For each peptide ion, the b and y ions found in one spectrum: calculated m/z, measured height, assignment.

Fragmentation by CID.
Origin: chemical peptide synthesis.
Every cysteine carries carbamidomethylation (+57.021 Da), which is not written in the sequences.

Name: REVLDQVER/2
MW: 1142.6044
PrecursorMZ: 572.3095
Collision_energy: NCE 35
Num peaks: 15
175.119 11 y1
286.151 3 b2
304.162 2 y2
385.219 3 b3
403.230 2 y3
498.303 8 b4
531.289 91 y4
613.330 100 b5
646.315 6 y5
741.389 12 b6
759.400 5 y6
840.457 11 b7
858.468 10 y7
969.500 30 b8
987.511 11 y8

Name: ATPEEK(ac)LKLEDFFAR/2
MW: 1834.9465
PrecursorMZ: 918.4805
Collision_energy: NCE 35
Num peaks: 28
393.224 3 y3
399.187 1 b4
513.274 1 y8(2+)
528.230 2 b5
540.293 33 y4
569.816 1 y9(2+)
655.320 16 y5
698.336 4 b6
719.390 10 y11(2+)
783.912 6 y12(2+)
784.362 17 y6
795.906 1 b13(2+)
811.420 7 b7
831.425 1 b14(2+)
832.438 100 y13(2+)
882.962 9 y14(2+)
897.446 38 y7
1025.542 26 y8
1052.599 8 b9
1138.625 11 y9
1181.641 5 b10
1296.668 24 b11
1308.731 7 y10
1437.774 3 y11
1443.737 2 b12
1590.805 2 b13
1661.842 4 b14
1663.869 2 y13

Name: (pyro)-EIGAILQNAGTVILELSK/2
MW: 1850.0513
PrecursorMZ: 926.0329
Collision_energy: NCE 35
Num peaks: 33
282.145 7 b3
347.229 14 y3
353.182 35 b4
466.266 73 b5
476.271 26 y4
515.811 6 y10(2+)
579.350 60 b6
589.356 53 y5
693.404 9 y13(2+)
702.440 59 y6
707.409 10 b7
749.946 25 y14(2+)
785.464 5 y15(2+)
801.508 22 y7
813.975 26 y16(2+)
821.452 17 b8
870.517 3 y17(2+)
892.489 100 b9
902.556 14 y8
949.510 4 b10
959.577 86 y9
1030.614 37 y10
1050.558 9 b11
1144.657 90 y11
1149.626 10 b12
1262.710 34 b13
1272.716 90 y12
1375.794 19 b14
1385.800 64 y13
1498.884 4 y14
1504.837 12 b15
1617.921 17 b16
1704.953 5 b17

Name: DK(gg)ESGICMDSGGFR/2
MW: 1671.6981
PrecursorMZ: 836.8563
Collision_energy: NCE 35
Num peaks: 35
322.187 3 y2
358.172 14 b2
379.209 3 y3
436.230 9 y4
452.695 2 b7(2+)
465.184 1 y8(2+)
487.215 26 b3
518.215 1 b8(2+)
521.726 2 y9(2+)
523.262 46 y5
550.237 2 y10(2+)
574.247 10 b4
575.729 4 b9(2+)
593.753 1 y11(2+)
619.245 2 b10(2+)
631.268 7 b5
638.289 24 y6
647.756 1 b11(2+)
658.274 2 y12(2+)
744.352 40 b6
749.800 3 b13(2+)
769.330 23 y7
779.343 31 y13(2+)
904.383 10 b7
929.360 100 y8
1035.423 10 b8
1042.444 15 y9
1099.466 45 y10
1150.450 30 b9
1186.498 70 y11
1237.482 5 b10
1294.504 4 b11
1315.541 44 y12
1351.525 2 b12
1498.594 6 b13

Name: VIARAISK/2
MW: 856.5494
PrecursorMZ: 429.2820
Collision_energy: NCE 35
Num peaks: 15
147.113 11 y1
213.160 17 b2
234.145 30 y2
323.206 8 y6(2+)
347.229 3 y3
356.229 2 b7(2+)
379.748 34 y7(2+)
418.266 7 y4
440.298 3 b4
511.335 6 b5
574.367 5 y5
624.419 69 b6
645.404 100 y6
711.451 43 b7
758.488 10 y7

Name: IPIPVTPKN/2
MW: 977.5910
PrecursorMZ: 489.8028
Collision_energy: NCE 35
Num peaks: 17
211.144 32 b2
261.156 2 y2
324.228 33 b3
328.192 14 y6(2+)
358.208 12 y3
384.734 24 y7(2+)
421.281 2 b4
423.776 10 b8(2+)
433.261 37 y8(2+)
459.256 9 y4
520.349 6 b5
558.325 2 y5
621.397 8 b6
655.377 100 y6
768.461 14 y7
846.545 10 b8
865.514 29 y8

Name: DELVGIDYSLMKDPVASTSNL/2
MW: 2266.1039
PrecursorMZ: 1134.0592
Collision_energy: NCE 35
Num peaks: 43
358.161 6 b3
434.225 9 y4
457.229 9 b4
514.251 3 b5
521.257 19 y5
581.792 9 y11(2+)
592.294 28 y6
627.335 16 b6
681.850 6 y13(2+)
682.842 3 b12(2+)
691.362 6 y7
740.355 6 b13(2+)
742.362 12 b7
763.382 6 y14(2+)
788.415 50 y8
820.895 9 y15(2+)
838.416 9 b15(2+)
873.935 16 b16(2+)
877.438 9 y16(2+)
903.442 41 y9
905.425 31 b8
917.451 3 b17(2+)
955.482 38 y18(2+)
967.974 16 b18(2+)
992.457 19 b9
1012.024 28 y19(2+)
1031.537 53 y10
1068.512 100 b20(2+)
1076.546 9 y20(2+)
1105.541 22 b10
1162.577 28 y11
1236.582 31 b11
1275.661 19 y12
1362.693 19 y13
1364.677 25 b12
1479.704 38 b13
1525.757 9 y14
1640.784 12 y15
1675.825 28 b15
1746.862 19 b16
1753.868 6 y16
1810.889 9 y17
1833.894 6 b17

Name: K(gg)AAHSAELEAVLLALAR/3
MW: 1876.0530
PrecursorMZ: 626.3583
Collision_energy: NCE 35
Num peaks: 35
246.156 17 y2
328.726 1 y6(2+)
340.677 2 b6(2+)
359.240 46 y3
378.261 1 y7(2+)
405.199 2 b7(2+)
413.779 1 y8(2+)
430.277 83 y4
461.741 6 b8(2+)
478.300 1 y9(2+)
522.278 2 b4
526.262 21 b9(2+)
534.842 1 y10(2+)
543.361 54 y5
561.781 33 b10(2+)
599.364 2 y11(2+)
609.310 8 b5
611.315 53 b11(2+)
656.445 31 y6
667.857 100 b12(2+)
678.398 1 y13(2+)
680.347 1 b6
724.399 73 b13(2+)
755.514 14 y7
759.917 71 b14(2+)
782.446 6 y15(2+)
809.390 3 b7
816.459 76 b15(2+)
817.965 19 y16(2+)
826.551 9 y8
851.978 27 b16(2+)
922.474 1 b8
955.594 2 y9
1051.517 1 b9
1122.554 1 b10

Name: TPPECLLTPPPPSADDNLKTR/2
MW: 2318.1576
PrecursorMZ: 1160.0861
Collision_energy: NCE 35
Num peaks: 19
631.389 5 y5
698.318 2 b6
704.365 2 y13(2+)
746.416 5 y6
811.402 6 b7
867.973 1 y16(2+)
912.450 21 b8
1009.502 1 b9
1061.036 9 y19(2+)
1106.555 3 b10
1109.562 4 y20(2+)
1116.564 2 y10
1213.617 5 y11
1310.670 9 y12
1407.723 100 y13
1508.770 10 y14
1573.757 2 b15
1621.854 3 y15
1688.784 1 b16

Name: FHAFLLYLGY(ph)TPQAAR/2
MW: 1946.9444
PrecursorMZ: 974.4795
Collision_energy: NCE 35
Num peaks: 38
285.135 3 b2
317.193 2 y3
356.172 5 b3
445.252 2 y4
472.205 1 y8(2+)
503.240 4 b4
542.305 20 y5
610.279 1 y10(2+)
616.324 13 b5
643.352 20 y6
666.821 1 y11(2+)
703.831 1 b11(2+)
723.363 2 y12(2+)
729.408 34 b6
752.357 6 b12(2+)
796.897 2 y13(2+)
816.387 3 b13(2+)
832.416 2 y14(2+)
851.905 4 b14(2+)
886.382 23 y7
887.424 10 b15(2+)
892.472 39 b7
900.945 11 y15(2+)
943.403 100 y8
1005.556 60 b8
1056.487 44 y9
1062.577 18 b9
1219.551 40 y10
1305.607 17 b10
1332.635 22 y11
1406.654 11 b11
1445.719 9 y12
1503.707 2 b12
1592.787 5 y13
1631.766 2 b13
1663.824 6 y14
1702.803 1 b14
1773.840 4 b15

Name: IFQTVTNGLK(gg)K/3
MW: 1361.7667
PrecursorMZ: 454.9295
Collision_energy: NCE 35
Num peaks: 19
147.113 3 y1
251.671 2 y3(2+)
261.160 42 b2
280.182 2 y4(2+)
337.203 15 y5(2+)
387.727 28 y6(2+)
389.251 35 y2
437.261 16 y7(2+)
487.785 36 y8(2+)
490.266 7 b4
502.335 23 y3
551.814 100 y9(2+)
559.356 9 y4
589.334 9 b5
608.838 2 b10(2+)
625.349 69 y10(2+)
673.399 6 y5
690.382 24 b6
774.447 5 y6